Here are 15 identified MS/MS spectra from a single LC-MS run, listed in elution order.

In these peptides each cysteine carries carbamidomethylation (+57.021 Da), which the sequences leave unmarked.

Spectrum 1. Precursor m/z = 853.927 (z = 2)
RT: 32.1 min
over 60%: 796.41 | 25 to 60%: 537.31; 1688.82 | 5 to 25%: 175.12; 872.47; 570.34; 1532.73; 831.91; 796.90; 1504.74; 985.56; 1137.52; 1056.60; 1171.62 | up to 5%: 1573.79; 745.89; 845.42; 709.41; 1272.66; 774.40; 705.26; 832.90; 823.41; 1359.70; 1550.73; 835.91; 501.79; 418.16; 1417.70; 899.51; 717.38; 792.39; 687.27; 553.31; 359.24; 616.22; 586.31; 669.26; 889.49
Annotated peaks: [(175.12, "y1"), (359.24, "y3"), (418.16, "b5"), (501.79, "y8++"), (537.31, "y9++"), (553.31, "y5-NH3"), (570.34, "y5"), (586.31, "y10-NH3++"), (616.22, "b7-H2O"), (705.26, "b8"), (709.41, "y6-NH3"), (717.38, "y13++"), (745.89, "y14++"), (796.41, "y15++"), (845.42, "prec-NH3++"), (872.47, "y7-NH3"), (889.49, "y7"), (985.56, "y8-NH3"), (1056.60, "y9-NH3"), (1137.52, "b11"), (1171.62, "y10-NH3"), (1272.66, "y11-NH3"), (1359.70, "y12-NH3"), (1504.74, "a15"), (1532.73, "b15")]
Likeliest peptide: DTGGSTDAIYRPNAIR (almost certain)
Calculated mass: 1705.8384 Da

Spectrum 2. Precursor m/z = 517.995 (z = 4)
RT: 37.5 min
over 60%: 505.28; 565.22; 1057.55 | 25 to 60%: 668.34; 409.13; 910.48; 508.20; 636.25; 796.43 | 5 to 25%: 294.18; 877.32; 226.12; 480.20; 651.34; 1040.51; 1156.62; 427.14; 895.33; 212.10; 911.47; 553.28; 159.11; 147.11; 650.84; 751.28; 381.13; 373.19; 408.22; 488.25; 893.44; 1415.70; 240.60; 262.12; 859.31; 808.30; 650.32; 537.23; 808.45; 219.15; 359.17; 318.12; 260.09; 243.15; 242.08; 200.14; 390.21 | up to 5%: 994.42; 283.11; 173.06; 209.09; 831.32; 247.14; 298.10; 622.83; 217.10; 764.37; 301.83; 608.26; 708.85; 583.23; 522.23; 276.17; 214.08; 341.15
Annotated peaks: [(147.11, "y1"), (173.06, "internal-DG"), (212.10, "internal-PN"), (219.15, "internal-VF-CO"), (242.08, "internal-DGS-H2O"), (243.15, "internal-NK"), (247.14, "internal-VF"), (260.09, "internal-DGS"), (262.12, "internal-FN"), (276.17, "y2-H2O"), (283.11, "b5-H2O++"), (294.18, "y2"), (298.10, "internal-CH"), (359.17, "internal-PNF"), (390.21, "y6-NH3++"), (408.22, "y3"), (409.13, "b3-H2O"), (427.14, "b3"), (488.25, "y4-NH3"), (505.28, "y4"), (508.20, "b4-H2O"), (522.23, "b14+++"), (565.22, "b5-H2O"), (583.23, "b5"), (636.25, "b6-H2O"), (650.84, "y11++"), (668.34, "y5"), (751.28, "b7-H2O"), (796.43, "y6"), (808.30, "b8-H2O"), (895.33, "b9-H2O"), (910.48, "y7"), (1057.55, "y8"), (1156.62, "y9"), (1415.70, "y12")]
Likeliest peptide: ECHVGADGSVFNKYPNFK (almost certain)
Calculated mass: 2067.9473 Da

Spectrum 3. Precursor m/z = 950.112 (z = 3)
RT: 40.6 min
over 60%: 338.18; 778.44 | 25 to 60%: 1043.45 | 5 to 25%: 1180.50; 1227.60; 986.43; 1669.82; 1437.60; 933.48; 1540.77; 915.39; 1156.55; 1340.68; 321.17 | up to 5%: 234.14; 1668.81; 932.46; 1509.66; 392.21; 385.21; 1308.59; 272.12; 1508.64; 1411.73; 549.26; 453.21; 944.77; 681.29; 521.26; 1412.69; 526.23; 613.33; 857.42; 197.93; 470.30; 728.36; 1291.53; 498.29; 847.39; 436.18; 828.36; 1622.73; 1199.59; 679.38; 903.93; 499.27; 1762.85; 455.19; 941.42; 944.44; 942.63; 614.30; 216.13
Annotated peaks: [(216.13, "y2-H2O"), (234.14, "y2"), (321.17, "y3"), (385.21, "internal-ALAE"), (392.21, "y4"), (499.27, "b4"), (521.26, "y5"), (614.30, "b11++"), (681.29, "y6"), (728.36, "b6"), (828.36, "y7"), (857.42, "b7"), (915.39, "y8"), (944.44, "prec-NH3+++"), (944.77, "prec-NH3+++ M+1"), (986.43, "b8"), (1043.45, "y10"), (1156.55, "b10"), (1180.50, "y11"), (1227.60, "b11"), (1291.53, "y12-NH3"), (1340.68, "b12"), (1411.73, "b13"), (1437.60, "y13"), (1508.64, "y14"), (1509.66, "y14 M+1"), (1540.77, "b14"), (1668.81, "b15")]
Likeliest peptide: NREVTQEEGLALAEQHGASFCEASSK (almost certain)
Calculated mass: 2847.3093 Da

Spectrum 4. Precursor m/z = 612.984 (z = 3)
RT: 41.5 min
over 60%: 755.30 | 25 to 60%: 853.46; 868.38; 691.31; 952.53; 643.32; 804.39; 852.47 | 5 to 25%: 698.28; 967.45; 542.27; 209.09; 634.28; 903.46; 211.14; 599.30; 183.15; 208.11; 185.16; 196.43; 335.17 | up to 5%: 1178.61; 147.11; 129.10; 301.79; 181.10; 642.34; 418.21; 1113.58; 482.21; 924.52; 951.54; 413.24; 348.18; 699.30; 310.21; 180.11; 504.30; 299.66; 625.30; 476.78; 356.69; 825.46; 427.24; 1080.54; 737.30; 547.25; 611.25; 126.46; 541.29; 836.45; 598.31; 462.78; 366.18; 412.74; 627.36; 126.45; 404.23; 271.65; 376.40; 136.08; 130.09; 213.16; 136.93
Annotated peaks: [(129.10, "y1-H2O"), (130.09, "y1-NH3"), (147.11, "y1"), (183.15, "internal-PL-CO"), (185.16, "internal-LV-CO"), (208.11, "b2-H2O"), (209.09, "b2-NH3"), (211.14, "internal-PL"), (213.16, "internal-LV"), (310.21, "internal-PLV"), (335.17, "y3"), (404.23, "b4-H2O"), (418.21, "y4-CH4SO"), (482.21, "y4"), (541.29, "b5-H2O"), (542.27, "b5-NH3"), (547.25, "y5-CH4SO"), (611.25, "y5"), (634.28, "y6-CH4SO"), (642.34, "b6-H2O"), (643.32, "b6-NH3"), (691.31, "y7-CH4SO"), (698.28, "y6"), (737.30, "y7-H2O"), (755.30, "y7"), (804.39, "y8-CH4SO"), (852.47, "b8-H2O"), (853.46, "b8-NH3"), (868.38, "y8"), (903.46, "y9-CH4SO"), (951.54, "b9-H2O"), (952.53, "b9-NH3"), (967.45, "y9"), (1080.54, "y10")]
Likeliest peptide: QPPVHTPLVIGSEM[+15.9949]GMK (highly likely)
Calculated mass: 1835.9274 Da

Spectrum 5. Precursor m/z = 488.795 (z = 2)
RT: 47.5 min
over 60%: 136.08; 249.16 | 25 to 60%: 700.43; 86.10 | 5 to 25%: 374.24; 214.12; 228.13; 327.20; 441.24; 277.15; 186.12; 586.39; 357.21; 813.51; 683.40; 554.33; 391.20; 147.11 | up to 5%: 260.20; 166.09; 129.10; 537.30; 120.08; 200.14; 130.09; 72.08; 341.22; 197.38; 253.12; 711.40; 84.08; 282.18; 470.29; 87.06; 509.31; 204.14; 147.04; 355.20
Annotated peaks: [(72.08, "V immonium"), (84.08, "K-NH3 immonium"), (86.10, "L/I immonium"), (87.06, "N immonium"), (129.10, "y1-H2O"), (130.09, "y1-NH3"), (136.08, "Y immonium"), (147.11, "y1"), (186.12, "internal-NV-CO"), (200.14, "internal-IN-CO"), (214.12, "internal-NV"), (228.13, "internal-IN"), (249.16, "a2"), (260.20, "y2"), (277.15, "b2"), (327.20, "internal-INV"), (341.22, "internal-INL"), (357.21, "y3-NH3"), (374.24, "y3"), (391.20, "b3"), (441.24, "internal-NVIN"), (470.29, "y4-NH3"), (586.39, "y5"), (683.40, "y6-NH3"), (700.43, "y6"), (813.51, "y7")]
Likeliest peptide: YINVINLK (almost certain)
Calculated mass: 975.5753 Da

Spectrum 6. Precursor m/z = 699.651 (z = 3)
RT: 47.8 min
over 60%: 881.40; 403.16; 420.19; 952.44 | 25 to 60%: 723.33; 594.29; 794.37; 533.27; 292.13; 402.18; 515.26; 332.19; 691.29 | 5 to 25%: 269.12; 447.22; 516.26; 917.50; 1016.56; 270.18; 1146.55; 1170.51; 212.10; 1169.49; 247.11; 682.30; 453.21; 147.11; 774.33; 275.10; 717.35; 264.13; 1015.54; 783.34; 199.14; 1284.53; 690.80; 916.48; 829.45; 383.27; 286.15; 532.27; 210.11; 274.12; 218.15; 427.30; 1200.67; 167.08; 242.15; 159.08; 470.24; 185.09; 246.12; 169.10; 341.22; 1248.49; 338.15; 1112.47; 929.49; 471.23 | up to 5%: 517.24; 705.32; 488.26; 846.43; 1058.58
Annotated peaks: [(159.08, "internal-AS"), (167.08, "internal-PS-H2O"), (185.09, "internal-PS"), (212.10, "internal-PN"), (218.15, "y2"), (242.15, "internal-QI"), (264.13, "a2"), (269.12, "internal-PNG"), (274.12, "b2-H2O"), (275.10, "b2-NH3"), (292.13, "b2"), (332.19, "y3"), (402.18, "b3-H2O"), (403.16, "b3-NH3"), (420.19, "b3"), (447.22, "y4"), (453.21, "internal-PSPNG"), (515.26, "b4-H2O"), (533.27, "b4"), (594.29, "y5"), (690.80, "y13++"), (705.32, "y6-H2O"), (717.35, "b6"), (723.33, "y6"), (774.33, "y15-NH3++"), (794.37, "y7"), (881.40, "y8"), (952.44, "y9"), (1112.47, "y10"), (1169.49, "y11")]
Likeliest peptide: QYQIPSPNGCASAEFDNAK (almost certain)
Calculated mass: 2095.9269 Da
Likely also present: VIQLVSNLPSNSK, charge 2, m/z 699.90; its peaks: b3 341.22, y5 532.27, y8 846.43, y10 1058.58

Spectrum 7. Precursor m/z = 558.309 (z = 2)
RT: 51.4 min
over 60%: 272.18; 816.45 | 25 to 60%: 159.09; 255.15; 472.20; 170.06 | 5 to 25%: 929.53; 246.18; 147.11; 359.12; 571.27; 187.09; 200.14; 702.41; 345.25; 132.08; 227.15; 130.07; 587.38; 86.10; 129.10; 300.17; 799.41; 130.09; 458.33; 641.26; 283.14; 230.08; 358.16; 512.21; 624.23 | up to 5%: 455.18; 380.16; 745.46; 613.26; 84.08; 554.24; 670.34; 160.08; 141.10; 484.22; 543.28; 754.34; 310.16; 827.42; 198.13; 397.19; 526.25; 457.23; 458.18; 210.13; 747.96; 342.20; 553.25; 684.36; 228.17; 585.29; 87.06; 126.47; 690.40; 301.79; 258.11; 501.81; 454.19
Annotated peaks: [(84.08, "K-NH3 immonium"), (86.10, "L/I immonium"), (87.06, "N immonium"), (129.10, "y1-H2O"), (130.09, "y1-NH3"), (147.11, "y1"), (159.09, "W immonium"), (228.17, "y2-H2O"), (230.08, "internal-ND"), (246.18, "y2"), (272.18, "a2"), (300.17, "b2"), (345.25, "y3"), (358.16, "internal-DEL"), (359.12, "internal-NDE"), (397.19, "b3-NH3"), (457.23, "internal-DELV"), (458.33, "y4"), (472.20, "internal-INDE"), (512.21, "b4-NH3"), (587.38, "y5"), (641.26, "b5-NH3"), (702.41, "y6"), (754.34, "b6-NH3"), (799.41, "y7-NH3"), (816.45, "y7"), (929.53, "y8")]
Likeliest peptide: WINDELVVK (almost certain)
Calculated mass: 1114.6023 Da

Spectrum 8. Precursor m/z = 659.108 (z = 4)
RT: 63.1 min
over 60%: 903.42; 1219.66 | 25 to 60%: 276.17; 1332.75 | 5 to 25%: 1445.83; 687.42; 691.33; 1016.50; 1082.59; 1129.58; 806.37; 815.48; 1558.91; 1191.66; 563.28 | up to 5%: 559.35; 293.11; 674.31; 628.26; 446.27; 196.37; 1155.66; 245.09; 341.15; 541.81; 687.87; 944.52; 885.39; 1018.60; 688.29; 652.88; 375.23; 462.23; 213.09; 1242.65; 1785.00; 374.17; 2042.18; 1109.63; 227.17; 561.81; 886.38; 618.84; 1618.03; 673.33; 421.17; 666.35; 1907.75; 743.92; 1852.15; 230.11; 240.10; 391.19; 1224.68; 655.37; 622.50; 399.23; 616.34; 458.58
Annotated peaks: [(213.09, "internal-PD"), (227.17, "internal-IL"), (230.11, "internal-QT"), (245.09, "internal-PM[+15.9949]"), (276.17, "y2"), (341.15, "internal-PDQ"), (374.17, "y3-NH3"), (391.19, "y3"), (462.23, "y4"), (563.28, "y5"), (618.84, "b12-H2O++"), (628.26, "internal-PDQTAD"), (673.33, "y6-H2O"), (674.31, "y6-NH3"), (687.87, "b13-NH3++"), (691.33, "y6"), (743.92, "b14-H2O++"), (806.37, "y7"), (903.42, "y8"), (1016.50, "y9"), (1129.58, "y10")]
Likeliest peptide: ATPM[+15.9949]STAIRPLVHILLPDQTADTR (highly likely)
Calculated mass: 2632.4007 Da

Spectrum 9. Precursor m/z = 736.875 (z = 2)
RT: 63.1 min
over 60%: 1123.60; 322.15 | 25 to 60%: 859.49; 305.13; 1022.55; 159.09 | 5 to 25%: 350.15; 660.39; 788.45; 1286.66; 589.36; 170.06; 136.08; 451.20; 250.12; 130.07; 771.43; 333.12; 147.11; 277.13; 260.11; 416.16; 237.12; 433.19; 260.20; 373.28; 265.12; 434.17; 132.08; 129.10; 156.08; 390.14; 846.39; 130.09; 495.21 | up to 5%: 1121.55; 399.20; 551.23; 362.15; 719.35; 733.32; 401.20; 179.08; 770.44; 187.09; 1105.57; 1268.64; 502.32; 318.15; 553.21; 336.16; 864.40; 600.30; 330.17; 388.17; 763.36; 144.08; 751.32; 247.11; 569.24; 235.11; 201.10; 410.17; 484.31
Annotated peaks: [(129.10, "y1-H2O"), (130.09, "y1-NH3"), (136.08, "Y immonium"), (147.11, "y1"), (159.09, "W immonium"), (235.11, "internal-YA"), (237.12, "internal-YT-CO"), (247.11, "internal-YT-H2O"), (260.20, "y2"), (265.12, "internal-YT"), (318.15, "internal-TYA-H2O"), (322.15, "a2"), (330.17, "internal-SEL"), (336.16, "internal-TYA"), (350.15, "b2"), (373.28, "y3"), (401.20, "internal-ASEL"), (433.19, "b3-H2O"), (451.20, "b3"), (484.31, "y4-H2O"), (502.32, "y4"), (589.36, "y5"), (660.39, "y6"), (770.44, "y7-H2O"), (771.43, "y7-NH3"), (788.45, "y7"), (859.49, "y8"), (1022.55, "y9"), (1123.60, "y10"), (1268.64, "y11-H2O"), (1286.66, "y11")]
Likeliest peptide: WYTYAQASELLK (almost certain)
Calculated mass: 1471.7347 Da

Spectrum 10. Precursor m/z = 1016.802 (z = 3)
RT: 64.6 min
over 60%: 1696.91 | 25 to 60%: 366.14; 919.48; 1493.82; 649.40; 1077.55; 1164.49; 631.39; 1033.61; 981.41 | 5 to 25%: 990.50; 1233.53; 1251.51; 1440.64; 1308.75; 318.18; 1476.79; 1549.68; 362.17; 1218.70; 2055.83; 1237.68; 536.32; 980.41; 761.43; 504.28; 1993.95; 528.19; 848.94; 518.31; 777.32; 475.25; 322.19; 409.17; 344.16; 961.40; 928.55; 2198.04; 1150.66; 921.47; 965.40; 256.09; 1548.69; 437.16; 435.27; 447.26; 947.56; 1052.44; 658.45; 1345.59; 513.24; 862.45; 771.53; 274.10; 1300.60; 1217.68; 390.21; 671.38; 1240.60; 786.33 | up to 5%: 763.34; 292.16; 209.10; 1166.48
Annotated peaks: [(256.09, "b3-H2O"), (274.10, "b3"), (318.18, "y3"), (409.17, "a4"), (437.16, "b4"), (504.28, "y5"), (761.43, "y8"), (862.45, "y9"), (919.48, "y10"), (1077.55, "y12"), (1164.49, "b21-NH3++"), (1233.53, "b10"), (1240.60, "y13")]
Likeliest peptide: DTGYYDVYKQPFTETYSAGTGSLSVNGK (highly likely)
Calculated mass: 3047.4036 Da

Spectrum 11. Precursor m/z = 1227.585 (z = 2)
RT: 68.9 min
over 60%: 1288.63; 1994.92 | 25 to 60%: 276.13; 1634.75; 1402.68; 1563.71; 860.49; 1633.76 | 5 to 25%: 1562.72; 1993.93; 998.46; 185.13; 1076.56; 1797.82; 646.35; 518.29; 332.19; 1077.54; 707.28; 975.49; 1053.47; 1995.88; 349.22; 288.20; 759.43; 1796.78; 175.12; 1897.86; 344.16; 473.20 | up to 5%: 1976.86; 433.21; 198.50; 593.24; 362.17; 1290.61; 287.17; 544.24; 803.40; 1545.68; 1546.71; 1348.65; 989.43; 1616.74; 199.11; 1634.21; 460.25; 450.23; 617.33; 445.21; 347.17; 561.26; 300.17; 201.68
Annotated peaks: [(175.12, "y1"), (185.13, "b2"), (199.11, "internal-PT"), (276.13, "internal-FQ"), (288.20, "y2"), (332.19, "b3"), (344.16, "internal-PTY-H2O"), (362.17, "internal-PTY"), (433.21, "internal-PTYA"), (460.25, "b4"), (518.29, "y4"), (593.24, "internal-PTYAC"), (646.35, "y5"), (707.28, "internal-PTYACN"), (759.43, "y6"), (803.40, "b7-H2O"), (860.49, "y7"), (975.49, "y8"), (989.43, "y17-NH3++"), (1053.47, "y18-NH3++"), (1076.56, "y9"), (1288.63, "y11"), (1402.68, "y12"), (1545.68, "y13-NH3"), (1562.72, "y13"), (1563.71, "y13 M+1"), (1616.74, "y14-NH3"), (1633.76, "y14"), (1634.75, "y14 M+1"), (1796.78, "y15"), (1897.86, "y16"), (1994.92, "y17")]
Likeliest peptide: ALFQPTYACNPDTDTLQTELR (almost certain)
Calculated mass: 2453.1533 Da

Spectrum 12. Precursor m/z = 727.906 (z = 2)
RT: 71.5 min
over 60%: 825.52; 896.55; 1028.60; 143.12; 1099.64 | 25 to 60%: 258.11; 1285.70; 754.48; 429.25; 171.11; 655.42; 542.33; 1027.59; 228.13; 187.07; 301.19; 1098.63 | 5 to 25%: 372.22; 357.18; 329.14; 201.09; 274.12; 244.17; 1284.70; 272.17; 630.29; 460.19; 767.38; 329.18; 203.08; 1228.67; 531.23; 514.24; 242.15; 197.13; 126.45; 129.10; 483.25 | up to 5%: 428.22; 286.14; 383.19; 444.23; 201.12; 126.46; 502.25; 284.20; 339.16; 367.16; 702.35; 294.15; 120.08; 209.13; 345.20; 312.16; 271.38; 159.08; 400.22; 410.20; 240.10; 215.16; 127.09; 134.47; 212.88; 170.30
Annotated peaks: [(129.10, "y1-H2O"), (143.12, "a2"), (159.08, "internal-GE-CO"), (171.11, "b2"), (187.07, "internal-GE"), (201.09, "internal-EA"), (203.08, "internal-AM"), (228.13, "b3"), (242.15, "internal-AAV"), (244.17, "y2"), (258.11, "internal-GEA"), (274.12, "internal-AMA"), (284.20, "internal-AVI"), (286.14, "internal-VGE"), (301.19, "y3"), (329.18, "a4"), (357.18, "b4"), (372.22, "y4"), (400.22, "a5"), (410.20, "b5-H2O"), (428.22, "b5"), (429.25, "y5"), (542.33, "y6"), (630.29, "b7"), (655.42, "y7"), (754.48, "y8"), (825.52, "y9"), (896.55, "y10"), (1027.59, "y11"), (1098.63, "y12"), (1284.70, "y14")]
Likeliest peptide: AVGEAMAAVILGAGPK (almost certain)
Calculated mass: 1453.7963 Da

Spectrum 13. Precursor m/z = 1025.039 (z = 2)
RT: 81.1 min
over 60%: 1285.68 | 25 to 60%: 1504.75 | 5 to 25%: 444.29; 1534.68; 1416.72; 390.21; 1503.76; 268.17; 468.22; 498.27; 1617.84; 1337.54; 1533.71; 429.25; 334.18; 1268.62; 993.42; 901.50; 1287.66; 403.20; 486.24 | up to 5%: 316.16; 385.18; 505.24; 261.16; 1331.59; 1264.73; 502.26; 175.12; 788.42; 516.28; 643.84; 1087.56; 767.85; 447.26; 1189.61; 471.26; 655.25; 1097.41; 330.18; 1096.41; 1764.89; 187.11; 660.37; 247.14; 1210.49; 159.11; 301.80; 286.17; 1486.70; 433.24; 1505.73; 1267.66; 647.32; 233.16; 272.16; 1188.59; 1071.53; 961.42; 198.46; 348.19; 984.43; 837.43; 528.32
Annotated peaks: [(159.11, "a2"), (175.12, "y1"), (187.11, "b2"), (233.16, "internal-FL-CO"), (247.14, "internal-VF"), (261.16, "internal-FL"), (268.17, "b3-H2O"), (286.17, "b3"), (316.16, "internal-SVF-H2O"), (330.18, "internal-FLS-H2O"), (334.18, "internal-SVF"), (348.19, "internal-FLS"), (433.24, "b4"), (444.29, "y4"), (447.26, "internal-SVFL"), (528.32, "b5-H2O"), (660.37, "y6"), (788.42, "y7"), (901.50, "y8"), (1087.56, "y10"), (1267.66, "y12-H2O"), (1285.68, "y12"), (1416.72, "y13"), (1486.70, "y14-NH3"), (1503.76, "y14")]
Likeliest peptide: VSVFLSMPTGEIQTDGIVR (almost certain)
Calculated mass: 2048.0612 Da

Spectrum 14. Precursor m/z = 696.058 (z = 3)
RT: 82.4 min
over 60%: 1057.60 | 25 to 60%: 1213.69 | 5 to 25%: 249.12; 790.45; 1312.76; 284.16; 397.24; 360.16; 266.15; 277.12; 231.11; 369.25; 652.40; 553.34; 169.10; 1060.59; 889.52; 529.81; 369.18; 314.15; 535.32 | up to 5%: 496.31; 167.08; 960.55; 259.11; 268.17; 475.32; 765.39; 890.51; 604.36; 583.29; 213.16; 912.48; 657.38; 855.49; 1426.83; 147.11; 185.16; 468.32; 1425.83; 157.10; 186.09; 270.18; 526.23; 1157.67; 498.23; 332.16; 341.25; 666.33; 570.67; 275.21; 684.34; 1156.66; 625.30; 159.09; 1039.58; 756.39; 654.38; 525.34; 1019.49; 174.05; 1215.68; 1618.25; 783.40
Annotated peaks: [(147.11, "y1"), (157.10, "internal-VG"), (159.09, "W immonium"), (169.10, "internal-PA"), (185.16, "internal-VL-CO"), (213.16, "internal-VL"), (249.12, "a2"), (259.11, "b2-H2O"), (266.15, "internal-PSV-H2O"), (268.17, "internal-VPA"), (270.18, "internal-LVG"), (275.21, "y2"), (277.12, "b2"), (284.16, "internal-PSV"), (360.16, "b3-H2O"), (369.25, "internal-VLVG"), (397.24, "internal-PSVL"), (475.32, "y4"), (496.31, "internal-PSVLV"), (553.34, "internal-PSVLVG"), (583.29, "internal-PAVWE"), (604.36, "y5"), (684.34, "internal-PAVWET"), (756.39, "b7-H2O"), (790.45, "y6"), (889.52, "y7"), (912.48, "b9-H2O"), (960.55, "y8"), (1039.58, "y9-H2O"), (1057.60, "y9"), (1156.66, "y10"), (1213.69, "y11"), (1312.76, "y12"), (1425.83, "y13"), (1426.83, "y13 M+1")]
Likeliest peptide: EFTPSVLVGVPAVWETVKK (almost certain)
Calculated mass: 2085.1510 Da

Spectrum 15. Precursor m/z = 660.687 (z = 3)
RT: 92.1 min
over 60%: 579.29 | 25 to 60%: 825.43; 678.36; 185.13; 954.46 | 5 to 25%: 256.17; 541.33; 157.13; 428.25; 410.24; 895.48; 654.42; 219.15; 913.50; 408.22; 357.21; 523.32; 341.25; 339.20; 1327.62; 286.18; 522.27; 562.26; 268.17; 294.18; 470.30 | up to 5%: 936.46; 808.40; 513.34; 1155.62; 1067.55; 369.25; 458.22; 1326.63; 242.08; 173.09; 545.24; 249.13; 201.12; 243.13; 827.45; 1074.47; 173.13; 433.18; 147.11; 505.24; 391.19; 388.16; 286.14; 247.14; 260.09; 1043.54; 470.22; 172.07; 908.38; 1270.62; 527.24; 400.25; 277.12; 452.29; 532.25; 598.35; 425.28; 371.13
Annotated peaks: [(147.11, "y1"), (157.13, "a2"), (172.07, "internal-GN"), (173.09, "internal-TA"), (173.13, "internal-SL-CO"), (185.13, "b2"), (201.12, "internal-SL"), (219.15, "internal-FV-CO"), (242.08, "internal-GDS-H2O"), (243.13, "internal-LE"), (247.14, "internal-FV"), (249.13, "internal-EF-CO"), (256.17, "b3"), (260.09, "internal-GDS"), (268.17, "internal-AIT-H2O"), (277.12, "internal-EF"), (286.14, "internal-LGD"), (286.18, "internal-AIT"), (294.18, "y2"), (341.25, "a4"), (357.21, "internal-AAIT"), (369.25, "b4"), (391.19, "y3-NH3"), (408.22, "y3"), (433.18, "internal-GNNF"), (452.29, "b5-H2O"), (470.30, "b5"), (505.24, "y4-NH3"), (513.34, "a6"), (522.27, "y4"), (523.32, "b6-H2O"), (541.33, "b6"), (562.26, "y5-NH3"), (579.29, "y5"), (654.42, "b7"), (678.36, "y6"), (808.40, "y7-NH3"), (825.43, "y7"), (895.48, "b10-H2O"), (913.50, "b10"), (936.46, "y8-H2O"), (954.46, "y8"), (1067.55, "y9"), (1155.62, "b12"), (1326.63, "y12")]
Likeliest peptide: LAAITALGDSLEFVGNNFK (almost certain)
Calculated mass: 1979.0364 Da

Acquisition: Derived from Sordaria macrospora. The sample: strain: R19027 (wild type); genotype: wild type; genome: PRJNA391581; material: mycelium; time: 7 days; medium: BMM liquid medium; method: trypsin digestion, pH 8. Digestion was done with trypsin.